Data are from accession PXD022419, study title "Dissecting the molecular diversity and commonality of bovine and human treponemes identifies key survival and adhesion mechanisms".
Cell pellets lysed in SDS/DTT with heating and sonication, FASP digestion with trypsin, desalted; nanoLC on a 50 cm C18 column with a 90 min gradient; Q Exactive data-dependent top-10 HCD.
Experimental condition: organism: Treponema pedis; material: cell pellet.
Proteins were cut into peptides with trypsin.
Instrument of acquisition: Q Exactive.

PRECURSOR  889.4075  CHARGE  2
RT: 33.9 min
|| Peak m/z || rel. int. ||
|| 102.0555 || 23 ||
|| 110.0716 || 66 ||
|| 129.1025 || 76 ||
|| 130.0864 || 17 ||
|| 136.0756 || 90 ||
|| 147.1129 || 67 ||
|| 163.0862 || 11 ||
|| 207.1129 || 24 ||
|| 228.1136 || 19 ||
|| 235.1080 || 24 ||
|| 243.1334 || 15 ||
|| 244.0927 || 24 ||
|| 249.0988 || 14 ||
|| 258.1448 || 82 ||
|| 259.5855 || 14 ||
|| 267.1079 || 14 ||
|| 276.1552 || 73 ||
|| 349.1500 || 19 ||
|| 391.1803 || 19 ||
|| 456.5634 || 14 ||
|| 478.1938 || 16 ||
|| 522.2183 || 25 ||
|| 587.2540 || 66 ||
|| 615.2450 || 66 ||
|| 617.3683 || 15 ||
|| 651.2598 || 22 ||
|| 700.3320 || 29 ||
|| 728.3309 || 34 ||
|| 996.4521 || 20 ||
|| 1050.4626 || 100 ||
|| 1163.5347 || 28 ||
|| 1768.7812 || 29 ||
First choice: YANEHLGTQIEMDEK
ID confidence: confident, 99%
Mods: none
Elemental formula: C75H116N20O28S
Calculated monoisotopic mass: 1776.7989 Da
Mass error: +0.9 ppm
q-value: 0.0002
Source protein: Membrane lipoprotein TmpC (TPE_1411, S6A3W3)
Order not shown by the fragments: Y1-A2, G7-I10
Peak labels:
m/z 102.0555: imm E
m/z 110.0716: imm H
m/z 129.1025: y1-H2O+
m/z 130.0864: y1-NH3+
m/z 136.0756: imm Y
m/z 147.1129: y1+
m/z 207.1129: a2+
m/z 235.1080: b2+
m/z 243.1334: internal-IE
m/z 244.0927: internal-NE
m/z 249.0988: internal-EH-H2O
m/z 258.1448: y2-H2O+
m/z 267.1079: internal-EH
m/z 276.1552: y2+
m/z 349.1500: b3+
m/z 391.1803: y3+
m/z 478.1938: b4+
m/z 522.2183: y4+
m/z 587.2540: a5+
m/z 615.2450: b5+
m/z 651.2598: y5+
m/z 728.3309: b6+
m/z 996.4521: b9-H2O+
m/z 1050.4626: y9+
m/z 1163.5347: y10+